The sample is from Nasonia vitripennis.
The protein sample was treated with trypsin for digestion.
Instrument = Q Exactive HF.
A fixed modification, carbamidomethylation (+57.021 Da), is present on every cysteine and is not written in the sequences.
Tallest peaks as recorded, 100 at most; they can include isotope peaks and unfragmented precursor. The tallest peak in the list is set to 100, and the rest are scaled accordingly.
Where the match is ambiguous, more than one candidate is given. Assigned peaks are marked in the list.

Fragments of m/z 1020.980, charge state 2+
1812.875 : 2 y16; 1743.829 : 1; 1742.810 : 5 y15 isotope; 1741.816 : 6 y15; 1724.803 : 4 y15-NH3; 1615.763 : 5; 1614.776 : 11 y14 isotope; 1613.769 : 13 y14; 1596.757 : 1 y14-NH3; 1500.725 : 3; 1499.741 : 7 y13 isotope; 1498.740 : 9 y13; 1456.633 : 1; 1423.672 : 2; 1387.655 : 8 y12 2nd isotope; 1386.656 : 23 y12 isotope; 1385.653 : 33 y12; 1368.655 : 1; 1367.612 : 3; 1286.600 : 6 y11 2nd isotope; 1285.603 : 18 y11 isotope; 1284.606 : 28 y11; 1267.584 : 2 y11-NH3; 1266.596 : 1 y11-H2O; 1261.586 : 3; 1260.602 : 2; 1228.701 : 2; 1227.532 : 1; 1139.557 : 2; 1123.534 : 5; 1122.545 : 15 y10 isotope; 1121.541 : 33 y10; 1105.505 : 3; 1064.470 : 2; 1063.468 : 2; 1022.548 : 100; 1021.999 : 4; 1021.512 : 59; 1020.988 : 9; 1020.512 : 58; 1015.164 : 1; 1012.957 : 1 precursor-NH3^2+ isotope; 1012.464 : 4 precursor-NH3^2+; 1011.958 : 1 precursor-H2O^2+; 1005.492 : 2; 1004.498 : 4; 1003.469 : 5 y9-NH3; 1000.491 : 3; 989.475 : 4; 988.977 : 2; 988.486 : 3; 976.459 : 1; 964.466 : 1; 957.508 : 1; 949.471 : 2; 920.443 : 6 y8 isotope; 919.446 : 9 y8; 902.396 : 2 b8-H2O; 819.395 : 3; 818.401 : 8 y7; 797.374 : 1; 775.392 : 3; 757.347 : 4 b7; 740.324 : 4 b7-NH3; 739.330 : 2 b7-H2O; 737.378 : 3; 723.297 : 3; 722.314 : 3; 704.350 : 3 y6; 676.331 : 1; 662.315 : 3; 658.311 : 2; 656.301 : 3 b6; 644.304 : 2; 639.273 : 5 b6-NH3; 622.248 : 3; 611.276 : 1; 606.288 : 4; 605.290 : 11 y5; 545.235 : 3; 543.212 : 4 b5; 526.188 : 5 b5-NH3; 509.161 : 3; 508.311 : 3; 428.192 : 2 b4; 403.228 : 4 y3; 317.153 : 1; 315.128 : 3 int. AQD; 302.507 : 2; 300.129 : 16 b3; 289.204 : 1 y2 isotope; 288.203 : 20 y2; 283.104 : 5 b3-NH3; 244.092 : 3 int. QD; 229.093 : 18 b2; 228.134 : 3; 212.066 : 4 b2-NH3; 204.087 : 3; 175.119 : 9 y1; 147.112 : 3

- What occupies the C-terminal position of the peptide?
  R = arginine.

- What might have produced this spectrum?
  NNAQDLTYTTTNVSDDLR
Estimated probability: 0.99
Not ruled out: none

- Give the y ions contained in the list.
  y1, y2, y3, y5, y6, y7, y8, y10, y11, y12, y13, y14, y15 and y16.